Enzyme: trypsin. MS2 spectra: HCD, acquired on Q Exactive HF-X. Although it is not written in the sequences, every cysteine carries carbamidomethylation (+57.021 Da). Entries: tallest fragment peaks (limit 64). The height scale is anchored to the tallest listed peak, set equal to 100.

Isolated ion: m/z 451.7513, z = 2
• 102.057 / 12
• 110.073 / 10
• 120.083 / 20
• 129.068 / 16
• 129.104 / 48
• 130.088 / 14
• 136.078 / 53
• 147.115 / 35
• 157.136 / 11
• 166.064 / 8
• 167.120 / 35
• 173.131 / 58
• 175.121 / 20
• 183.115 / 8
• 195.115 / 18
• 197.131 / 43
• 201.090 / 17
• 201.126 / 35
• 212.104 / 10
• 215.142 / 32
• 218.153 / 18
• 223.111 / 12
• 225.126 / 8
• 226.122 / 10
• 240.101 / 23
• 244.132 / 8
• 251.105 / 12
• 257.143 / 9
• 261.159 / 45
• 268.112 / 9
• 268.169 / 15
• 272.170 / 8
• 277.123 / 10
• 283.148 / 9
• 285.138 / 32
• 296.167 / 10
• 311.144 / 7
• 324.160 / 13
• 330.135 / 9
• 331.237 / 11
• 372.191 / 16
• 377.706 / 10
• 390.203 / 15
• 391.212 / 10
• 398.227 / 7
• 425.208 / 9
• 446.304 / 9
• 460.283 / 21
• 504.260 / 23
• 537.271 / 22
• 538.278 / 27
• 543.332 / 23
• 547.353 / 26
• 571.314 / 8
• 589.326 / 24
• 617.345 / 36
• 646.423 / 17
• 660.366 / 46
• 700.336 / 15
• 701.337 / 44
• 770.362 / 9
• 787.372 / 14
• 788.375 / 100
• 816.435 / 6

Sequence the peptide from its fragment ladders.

Since the precursor at m/z 451.7513 has charge 2+, its neutral mass is 901.488 Da.

y series read C-terminus first; origin at water plus a proton (19.018):
y1 147.115: +128.097 = K
y2 218.153: +71.038 = A
y3 331.237: +113.084 = L/I
y4 460.283: +129.046 = E
y5 589.326: +129.043 = E
y6 660.366: +71.040 = A
Whole peptide (MH+) minus the last y ion: 242.13 = a gap that may be E + L/I, or K + N (this step gives no order)

What the steps support is {242.13}AEELAK; they leave the rest open. Read L as L or I.

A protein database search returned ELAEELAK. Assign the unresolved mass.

242.13 = EL (calculated 242.127)
Total: 901.476 Da calculated, 901.488 Da from the precursor.

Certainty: 99%
Matched peaks: y1-H2O = 129.104 | y6 = 660.366 | y2-NH3 = 201.126 | y1 = 147.115 | a2 = 215.142 | y5 = 589.326 | y4 = 460.283 | y2 = 218.153 | y1-NH3 = 130.088 | a1 = 102.057 | y3 = 331.237 | b3-H2O = 296.167 | internal AEE = 330.135 | b4-H2O = 425.208 | y5-H2O = 571.314 | b2-H2O = 225.126